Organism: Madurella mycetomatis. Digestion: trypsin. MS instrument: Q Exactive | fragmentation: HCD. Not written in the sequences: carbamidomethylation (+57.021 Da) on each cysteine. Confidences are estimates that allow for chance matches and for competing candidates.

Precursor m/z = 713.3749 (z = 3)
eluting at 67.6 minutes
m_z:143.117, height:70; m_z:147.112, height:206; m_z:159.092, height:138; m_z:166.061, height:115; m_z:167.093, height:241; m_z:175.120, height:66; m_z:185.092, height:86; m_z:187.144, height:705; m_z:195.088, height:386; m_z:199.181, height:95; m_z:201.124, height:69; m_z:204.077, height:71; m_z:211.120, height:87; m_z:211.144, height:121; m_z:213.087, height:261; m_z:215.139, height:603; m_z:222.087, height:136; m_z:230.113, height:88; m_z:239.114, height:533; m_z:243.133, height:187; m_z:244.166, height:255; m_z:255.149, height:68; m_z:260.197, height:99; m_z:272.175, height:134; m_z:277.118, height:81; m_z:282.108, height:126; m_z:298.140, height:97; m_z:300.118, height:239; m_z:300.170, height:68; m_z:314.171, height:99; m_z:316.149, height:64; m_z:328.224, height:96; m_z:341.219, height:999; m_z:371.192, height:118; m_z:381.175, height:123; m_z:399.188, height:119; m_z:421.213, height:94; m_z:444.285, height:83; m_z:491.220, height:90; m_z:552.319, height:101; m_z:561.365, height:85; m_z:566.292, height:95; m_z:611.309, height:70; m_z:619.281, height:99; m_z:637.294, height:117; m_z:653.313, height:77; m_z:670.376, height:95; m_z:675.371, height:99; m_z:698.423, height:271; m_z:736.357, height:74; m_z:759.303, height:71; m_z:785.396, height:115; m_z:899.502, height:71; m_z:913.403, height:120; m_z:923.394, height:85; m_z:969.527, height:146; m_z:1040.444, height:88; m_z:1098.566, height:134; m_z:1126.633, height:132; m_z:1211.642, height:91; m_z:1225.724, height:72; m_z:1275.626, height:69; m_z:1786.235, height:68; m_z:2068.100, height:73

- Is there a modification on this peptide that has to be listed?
  No modification to report.

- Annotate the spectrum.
  y1 = 147.11, y3^2 = 187.14, a2 = 211.12, b2 = 239.11, y2 = 260.20, y5-H2O^2 = 272.18, int. PDS-H2O = 282.11, int. EVS-H2O = 298.14, int. PDS = 300.12, int. EVS = 316.15, int. PDSV = 399.19, y5 = 561.37, b6-H2O = 619.28, b6 = 637.29, y6 = 698.42, b8 = 913.40, y10 = 1126.63, y11 = 1225.72

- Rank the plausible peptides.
  1) THPDSVFEVSDLIHSTILK | 99%
Probably mixed in: TLLEAIDSIEPPK, 2+, precursor 713.40. Ions: b2 = 215.14, y2 = 244.17, b3 = 328.22, y3 = 341.22, y6 = 670.38, y9 = 969.53, y10 = 1098.57